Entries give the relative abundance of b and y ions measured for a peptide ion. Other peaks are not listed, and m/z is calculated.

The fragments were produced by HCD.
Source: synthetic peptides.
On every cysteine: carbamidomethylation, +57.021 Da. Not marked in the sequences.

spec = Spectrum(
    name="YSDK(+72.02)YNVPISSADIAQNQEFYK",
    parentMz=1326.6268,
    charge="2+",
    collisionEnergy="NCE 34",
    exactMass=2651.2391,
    ms2={147.113: (0.22, "y1"), 310.176: (0.20, "y2"), 457.245: (0.20, "y3"), 566.246: (0.39, "b4"), 586.287: (0.24, "y4"), 729.309: (0.18, "b5"), 828.389: (0.33, "y6"), 942.420: (0.35, "b7"), 956.447: (0.30, "y7"), 1027.484: (0.58, "y8"), 1140.568: (0.57, "y9"), 1255.595: (0.22, "y10"), 1500.697: (0.44, "y13"), 1710.833: (1.00, "y15")}
)

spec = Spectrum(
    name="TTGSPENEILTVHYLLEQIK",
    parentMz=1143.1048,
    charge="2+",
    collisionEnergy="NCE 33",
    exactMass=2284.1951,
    ms2={147.113: (0.27, "y1"), 203.103: (0.26, "b2"), 260.124: (0.10, "b3"), 260.197: (0.23, "y2"), 347.156: (0.20, "b4"), 388.255: (0.17, "y3"), 517.298: (0.36, "y4"), 573.251: (0.07, "b6"), 630.382: (0.33, "y5"), 743.466: (0.33, "y6"), 816.337: (0.10, "b8"), 856.983: (0.10, "y14++"), 906.529: (0.43, "y7"), 929.421: (0.17, "b9"), 970.030: (0.62, "y16++"), 1042.057: (0.10, "y18++"), 1043.588: (1.00, "y8"), 1142.657: (0.35, "y9"), 1243.704: (0.79, "y10"), 1356.789: (0.85, "y11"), 1379.680: (0.10, "b13"), 1469.873: (0.35, "y12"), 1542.743: (0.08, "b14"), 1598.915: (0.19, "y13"), 1655.828: (0.11, "b15"), 1712.958: (0.18, "y14"), 1939.053: (0.12, "y16")}
)

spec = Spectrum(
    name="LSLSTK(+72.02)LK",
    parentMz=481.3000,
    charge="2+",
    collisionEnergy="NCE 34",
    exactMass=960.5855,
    ms2={147.113: (0.43, "y1"), 201.123: (0.01, "b2"), 260.197: (0.19, "y2"), 314.207: (0.08, "b3"), 351.705: (0.01, "b6++"), 381.242: (0.04, "y6++"), 401.239: (0.22, "b4"), 460.313: (0.47, "y3"), 502.287: (0.45, "b5"), 702.403: (0.11, "b6"), 761.477: (1.00, "y6"), 815.487: (0.02, "b7")}
)

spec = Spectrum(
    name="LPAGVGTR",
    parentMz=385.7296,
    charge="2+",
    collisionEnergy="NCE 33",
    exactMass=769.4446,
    ms2={175.119: (1.00, "y1"), 211.144: (0.09, "b2"), 276.167: (0.16, "y2"), 329.188: (0.13, "y7++"), 333.188: (0.11, "y3"), 339.203: (0.09, "b4"), 432.257: (0.15, "y4"), 489.278: (0.48, "y5"), 495.293: (0.08, "b6"), 560.315: (0.47, "y6"), 657.368: (0.07, "y7")}
)

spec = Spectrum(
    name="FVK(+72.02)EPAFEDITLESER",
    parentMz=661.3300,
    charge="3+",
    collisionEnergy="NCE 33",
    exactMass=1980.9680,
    ms2={175.119: (0.26, "y1"), 247.144: (0.03, "b2"), 304.162: (0.03, "y2"), 317.164: (0.02, "y5++"), 337.181: (0.03, "b5++"), 391.194: (0.23, "y3"), 447.260: (0.25, "b3"), 520.236: (0.44, "y4"), 576.303: (0.29, "b4"), 633.320: (0.50, "y5"), 673.356: (0.02, "b5"), 734.368: (1.00, "y6"), 744.393: (0.32, "b6"), 847.452: (0.17, "y7"), 891.461: (0.14, "b7"), 962.479: (0.39, "y8"), 1020.504: (0.04, "b8"), 1091.521: (0.12, "y9"), 1135.531: (0.08, "b9"), 1238.590: (0.04, "y10")}
)

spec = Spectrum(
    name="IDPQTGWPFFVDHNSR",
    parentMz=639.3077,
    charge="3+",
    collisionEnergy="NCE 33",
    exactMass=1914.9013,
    ms2={175.119: (0.11, "y1"), 229.118: (0.16, "b2"), 257.130: (0.12, "y4++"), 262.151: (0.05, "y2"), 314.644: (0.07, "y5++"), 364.178: (0.08, "y6++"), 376.194: (0.12, "y3"), 437.712: (0.16, "y7++"), 511.246: (0.04, "y8++"), 513.253: (0.54, "y4"), 559.773: (0.86, "y9++"), 628.280: (0.55, "y5"), 652.812: (0.10, "y10++"), 681.323: (0.06, "y11++"), 727.348: (0.52, "y6"), 731.847: (0.15, "y12++"), 795.876: (0.02, "y13++"), 798.378: (0.04, "b7"), 844.402: (0.05, "y14++"), 874.417: (0.58, "y7"), 1021.485: (0.26, "y8"), 1118.538: (1.00, "y9"), 1304.617: (0.04, "y10"), 1361.639: (0.06, "y11"), 1462.686: (0.07, "y12")}
)

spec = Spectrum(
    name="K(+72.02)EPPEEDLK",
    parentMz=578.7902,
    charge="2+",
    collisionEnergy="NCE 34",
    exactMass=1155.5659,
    ms2={147.113: (0.50, "y1"), 260.197: (1.00, "y2"), 330.166: (0.19, "b2"), 375.224: (0.81, "y3"), 427.219: (0.04, "b3"), 504.266: (0.55, "y4")}
)

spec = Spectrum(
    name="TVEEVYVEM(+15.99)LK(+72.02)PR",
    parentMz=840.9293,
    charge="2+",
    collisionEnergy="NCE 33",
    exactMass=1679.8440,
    ms2={175.119: (1.00, "y1"), 201.123: (0.41, "b2"), 330.166: (0.13, "b3"), 705.347: (0.20, "b11++"), 732.407: (0.31, "y5"), 740.871: (0.13, "y11++"), 820.409: (0.67, "b7"), 1209.571: (0.16, "b10"), 1409.687: (0.14, "b11")}
)

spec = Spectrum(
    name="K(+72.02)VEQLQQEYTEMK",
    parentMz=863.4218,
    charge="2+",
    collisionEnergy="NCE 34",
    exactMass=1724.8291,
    ms2={147.113: (0.23, "y1"), 278.153: (0.48, "y2"), 300.192: (1.00, "b2"), 407.196: (0.26, "y3"), 429.234: (0.66, "b3"), 508.244: (0.63, "y4"), 557.293: (0.27, "b4"), 670.377: (0.11, "b5"), 671.307: (0.68, "y5"), 800.349: (0.41, "y6"), 928.408: (0.53, "y7"), 1056.467: (0.51, "y8"), 1169.551: (0.55, "y9"), 1297.609: (0.29, "y10"), 1426.652: (0.74, "y11"), 1525.720: (0.16, "y12")}
)

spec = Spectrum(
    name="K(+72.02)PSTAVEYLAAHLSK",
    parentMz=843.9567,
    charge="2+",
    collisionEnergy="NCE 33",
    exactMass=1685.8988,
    ms2={147.113: (0.07, "y1"), 298.176: (0.03, "b2"), 347.229: (0.02, "y3"), 385.208: (0.06, "b3"), 486.256: (0.05, "b4"), 557.293: (0.04, "b5"), 656.361: (0.02, "b6"), 739.446: (0.02, "y7"), 785.404: (0.04, "b7"), 902.509: (1.00, "y8"), 1031.552: (0.02, "y9"), 1130.620: (0.01, "y10"), 1302.705: (0.30, "y12")}
)

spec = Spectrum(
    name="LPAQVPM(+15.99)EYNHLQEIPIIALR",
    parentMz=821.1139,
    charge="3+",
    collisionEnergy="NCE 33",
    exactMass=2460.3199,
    ms2={175.119: (0.92, "y1"), 211.144: (0.28, "b2"), 282.181: (0.14, "b3"), 288.203: (0.09, "y2"), 359.240: (0.14, "y3"), 410.240: (0.44, "b4"), 472.324: (0.09, "y4"), 509.308: (0.25, "b5"), 651.898: (0.09, "y11++"), 682.461: (0.84, "y6"), 790.451: (0.08, "y13++"), 795.545: (0.30, "y7"), 854.973: (0.13, "y14++"), 924.588: (0.29, "y8"), 977.017: (1.00, "y16++"), 1026.551: (0.12, "y17++"), 1052.646: (0.74, "y9"), 1165.730: (0.39, "y10"), 1302.789: (0.25, "y11"), 1416.832: (0.09, "y12"), 1579.896: (0.08, "y13")}
)

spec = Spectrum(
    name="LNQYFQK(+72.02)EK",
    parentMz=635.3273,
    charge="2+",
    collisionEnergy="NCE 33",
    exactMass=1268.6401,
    ms2={147.113: (0.09, "y1"), 228.134: (0.37, "b2"), 276.155: (0.11, "y2"), 356.193: (0.22, "b3"), 376.203: (0.04, "y5++"), 457.735: (0.01, "y6++"), 476.271: (0.50, "y3"), 519.256: (0.04, "b4"), 521.764: (0.01, "y7++"), 578.785: (0.01, "y8++"), 604.330: (0.36, "y4"), 751.398: (1.00, "y5"), 914.462: (0.77, "y6"), 1042.520: (0.31, "y7"), 1156.563: (0.15, "y8")}
)

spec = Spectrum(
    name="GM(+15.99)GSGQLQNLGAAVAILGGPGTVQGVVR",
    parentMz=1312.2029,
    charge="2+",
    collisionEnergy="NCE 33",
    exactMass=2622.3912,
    ms2={175.119: (0.24, "y1"), 205.064: (0.04, "b2"), 274.187: (0.07, "y2"), 349.118: (0.05, "b4"), 430.277: (0.15, "y4"), 534.198: (0.09, "b6"), 558.336: (0.15, "y5"), 647.282: (0.14, "b7"), 657.404: (0.09, "y6"), 758.452: (0.06, "y7"), 775.340: (0.06, "b8"), 815.473: (0.04, "y8"), 889.383: (0.04, "b9"), 912.526: (0.35, "y9"), 969.548: (0.39, "y10"), 1002.467: (0.08, "b10"), 1026.569: (1.00, "y11"), 1139.653: (0.87, "y12"), 1252.737: (0.39, "y13"), 1323.774: (0.77, "y14"), 1422.843: (0.36, "y15"), 1493.880: (0.40, "y16"), 1564.917: (0.16, "y17"), 1621.938: (0.78, "y18"), 1735.022: (0.12, "y19"), 1849.065: (0.21, "y20"), 1977.124: (0.10, "y21")}
)